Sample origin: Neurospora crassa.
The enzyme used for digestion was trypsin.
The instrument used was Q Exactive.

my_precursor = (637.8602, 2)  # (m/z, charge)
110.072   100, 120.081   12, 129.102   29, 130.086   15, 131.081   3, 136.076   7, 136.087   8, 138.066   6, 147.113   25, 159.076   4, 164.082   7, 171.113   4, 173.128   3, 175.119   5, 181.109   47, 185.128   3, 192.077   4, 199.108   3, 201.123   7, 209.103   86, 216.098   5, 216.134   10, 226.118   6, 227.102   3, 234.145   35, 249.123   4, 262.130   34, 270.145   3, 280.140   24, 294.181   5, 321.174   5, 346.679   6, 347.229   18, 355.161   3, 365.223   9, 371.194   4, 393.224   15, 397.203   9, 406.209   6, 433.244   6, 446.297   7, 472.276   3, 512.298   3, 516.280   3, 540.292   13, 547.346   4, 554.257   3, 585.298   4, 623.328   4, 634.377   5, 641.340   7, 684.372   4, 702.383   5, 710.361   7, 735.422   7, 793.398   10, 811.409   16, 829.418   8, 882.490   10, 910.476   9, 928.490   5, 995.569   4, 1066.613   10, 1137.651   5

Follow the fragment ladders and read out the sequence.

The 2+ precursor at m/z 637.8602 corresponds to a neutral mass of 1273.706 Da.

y ladder, starting at 19.018 for water plus a proton, read from the C-terminus:
y1 147.113: +128.095 = K
y2 234.145: +87.032 = S
y3 347.229: +113.084 = L/I
y4 446.297: +99.068 = V
y5 547.346: +101.049 = T
y6 634.377: +87.031 = S
y7 735.422: +101.045 = T
y8 882.490: +147.068 = F
y9 995.569: +113.079 = L/I
y10 1066.613: +71.044 = A
y11 1137.651: +71.038 = A
Final y -> MH+: 137.06 = H

b ladder (N-terminus first), start = proton (1.007):
b2 209.103: +208.096 = a gap that may be A + H (this step gives no order)
b3 280.140: +71.037 = A
b4 393.224: +113.084 = L/I
b5 540.292: +147.068 = F
b6 641.340: +101.048 = T
b8 829.418: +188.078 = a gap that may be G + M, or S + T (this step gives no order)
b9 928.490: +99.072 = V
The gap from the last b ion to the whole peptide (MH+, less water) is 328.21, which corresponds to a stretch that the mass alone does not identify

The peptide HAALFTSTVLSK is the match, with a theoretical mass of 1273.703 Da. These steps cannot tell L from I.

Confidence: 99%
What each peak is: imm H = 110.072, imm F = 120.081, y1-H2O = 129.102, y1-NH3 = 130.086, y1 = 147.113, int. TV-CO = 173.128, a2 = 181.109, int. AL = 185.128, int. TV = 201.123, b2 = 209.103, y2-H2O = 216.134, y2 = 234.145, int. FT = 249.123, b3-H2O = 262.130, b3 = 280.140, b6(2+) = 321.174, y3 = 347.229, b4 = 393.224, b8-H2O(2+) = 406.209, int. ALFT = 433.244, y4 = 446.297, a5 = 512.298, b5 = 540.292, y5 = 547.346, b6-H2O = 623.328, y6 = 634.377, b6 = 641.340, b7-H2O = 710.361, y7 = 735.422, b8-H2O = 811.409, b8 = 829.418, y8 = 882.490, b9-H2O = 910.476, b9 = 928.490, y9 = 995.569, y10 = 1066.613, y11 = 1137.651